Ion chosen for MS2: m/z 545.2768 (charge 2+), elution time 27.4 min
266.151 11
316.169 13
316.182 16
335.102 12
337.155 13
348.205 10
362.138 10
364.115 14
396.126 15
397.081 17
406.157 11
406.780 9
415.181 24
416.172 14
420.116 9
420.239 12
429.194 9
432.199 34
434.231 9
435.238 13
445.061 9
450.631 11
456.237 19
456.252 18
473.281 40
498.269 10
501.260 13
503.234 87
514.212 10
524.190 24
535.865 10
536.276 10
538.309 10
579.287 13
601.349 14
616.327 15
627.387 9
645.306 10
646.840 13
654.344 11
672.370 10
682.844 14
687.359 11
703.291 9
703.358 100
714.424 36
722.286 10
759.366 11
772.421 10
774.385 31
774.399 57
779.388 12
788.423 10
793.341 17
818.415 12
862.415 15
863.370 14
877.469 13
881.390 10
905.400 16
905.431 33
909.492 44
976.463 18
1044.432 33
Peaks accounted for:
m/z 432.20: y(3)
m/z 503.23: y(4)
m/z 616.33: y(5)
m/z 703.36: y(6)
m/z 774.40: y(7)
m/z 905.43: y(8)
m/z 976.46: y(9)
m/z 316.17: b(3)
m/z 415.18: y(3)-NH3
m/z 536.28: precursor-H2O^2+
Assignment: IAMASIAPC[+57.0215]R
How sure: 0.99
Modifications: carbamidomethylation on C9
Formula: C45H80N14O13S2
Precursor error: -7.4 ppm
Matched intensity: 33%
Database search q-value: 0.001
Source protein: TldD/PmbA family protein (CCNA_02915, A0A0H3CB00)
Location: 128-137
Species: Caulobacter vibrioides
Cleavage: one end was not made by the enzyme
Order not fixed by the main ion series: P8-R10

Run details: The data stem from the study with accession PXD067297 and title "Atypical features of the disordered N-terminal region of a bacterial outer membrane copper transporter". The biological material was derived from Caulobacter vibrioides NA1000. Sample details: strain: NA1000; medium: PYE. The proteins had been digested by trypsin. Spectrometer: timsTOF Pro.